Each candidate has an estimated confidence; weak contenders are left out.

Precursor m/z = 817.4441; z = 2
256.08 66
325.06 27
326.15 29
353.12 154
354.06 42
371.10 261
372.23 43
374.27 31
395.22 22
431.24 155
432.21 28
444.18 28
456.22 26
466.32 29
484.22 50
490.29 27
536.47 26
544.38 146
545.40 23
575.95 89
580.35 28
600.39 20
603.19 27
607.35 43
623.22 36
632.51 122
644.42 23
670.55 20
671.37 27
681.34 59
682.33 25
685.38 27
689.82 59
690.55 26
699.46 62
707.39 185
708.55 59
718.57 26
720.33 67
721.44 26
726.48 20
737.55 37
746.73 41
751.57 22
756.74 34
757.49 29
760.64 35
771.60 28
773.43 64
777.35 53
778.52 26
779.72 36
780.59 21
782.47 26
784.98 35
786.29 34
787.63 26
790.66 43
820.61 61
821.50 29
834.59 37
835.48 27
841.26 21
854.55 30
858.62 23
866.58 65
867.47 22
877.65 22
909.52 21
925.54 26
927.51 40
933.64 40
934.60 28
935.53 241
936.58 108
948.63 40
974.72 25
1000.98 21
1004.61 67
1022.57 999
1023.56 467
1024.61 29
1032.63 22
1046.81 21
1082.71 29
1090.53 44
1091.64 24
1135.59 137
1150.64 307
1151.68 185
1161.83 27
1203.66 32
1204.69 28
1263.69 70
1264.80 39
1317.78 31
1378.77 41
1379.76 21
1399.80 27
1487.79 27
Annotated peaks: 374.27 y4; 431.24 y5; 544.38 y6; 707.39 y7; 935.53 y9; 1022.57 y10; 1150.64 y11; 575.95 y11^2; 1263.69 y12; 632.51 y12^2; 1378.77 y13; 256.08 b2; 371.10 b3; 484.22 b4; 699.46 b6; 927.51 b8; 1090.53 b9; 1203.66 b10; 1317.78 b12; 1487.79 b14; 1004.61 y10-H2O; 353.12 b3-H2O; 681.34 b6-H2O; 909.52 b8-H2O; 456.22 a4; 671.37 a6; 372.23 b3 iso1; 432.21 y5 iso1; 545.40 y6 iso1; 708.55 y7 iso1; 936.58 y9 iso1; 1023.56 y10 iso1; 1091.64 b9 iso1; 1151.68 y11 iso1; 1204.69 b10 iso1; 1264.80 y12 iso1; 1379.76 y13 iso1
Proposed peptides:
  [+27.9949]-NLDLKSDLYIGGVAK (0.85)
Chemical formula: C73H120N18O24
Matched intensity: 68%
Backbone bonds with an ion: 11 of 14
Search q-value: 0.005
Neutral mass: 1632.874 Da

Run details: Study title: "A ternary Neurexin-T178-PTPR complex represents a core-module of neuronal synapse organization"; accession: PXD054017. Species in the dataset: Mus musculus and Rattus norvegicus. Digest: trypsin. Fragment masses are of low resolution, good to about 0.5 m/z.